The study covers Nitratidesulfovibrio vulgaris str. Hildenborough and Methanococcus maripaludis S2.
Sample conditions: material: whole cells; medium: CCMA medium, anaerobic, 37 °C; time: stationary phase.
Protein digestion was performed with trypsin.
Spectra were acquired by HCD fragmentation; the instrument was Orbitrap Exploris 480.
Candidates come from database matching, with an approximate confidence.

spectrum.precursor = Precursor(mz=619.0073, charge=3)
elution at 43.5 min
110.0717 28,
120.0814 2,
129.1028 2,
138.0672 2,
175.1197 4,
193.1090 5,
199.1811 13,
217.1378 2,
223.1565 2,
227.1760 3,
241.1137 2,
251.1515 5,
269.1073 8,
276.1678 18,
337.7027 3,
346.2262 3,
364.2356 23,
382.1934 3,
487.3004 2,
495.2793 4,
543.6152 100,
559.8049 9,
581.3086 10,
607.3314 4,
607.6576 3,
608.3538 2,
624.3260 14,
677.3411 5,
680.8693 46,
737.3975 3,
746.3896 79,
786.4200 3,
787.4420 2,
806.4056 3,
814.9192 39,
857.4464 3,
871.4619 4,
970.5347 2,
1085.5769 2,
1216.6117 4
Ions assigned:
175.1197: y1
276.1678: y2
337.7027: y5++
559.8049: y9++
624.3260: y10++
680.8693: y11++
746.3896: y12++
814.9192: y13++
543.6152: y13+++
871.4619: y14++
581.3086: y14+++
227.1760: b2
364.2356: b3
495.2793: b4
737.3975: b6
786.4200: y6-NH3
857.4464: y7-NH3
970.5347: y8-NH3
806.4056: y13-NH3++
346.2262: b3-H2O
199.1811: a2
223.1565: int(LH-CO)
241.1137: int(HM-CO)
251.1515: int(LH)
269.1073: int(HM)
382.1934: int(LHM)
110.0717: imm H
Candidate: LLHMLEMLAERLETR [secure]
Modified residues: none | Molecular formula: C80H139N23O23S2 | Monoisotopic mass: 1853.9856 Da | Backbone bonds with an ion: 9 of 14 | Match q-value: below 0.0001 | Species: Nitratidesulfovibrio vulgaris | Precursor neutral mass: 1854.000 Da | Order not shown by the fragments: M7-E10, R11-E13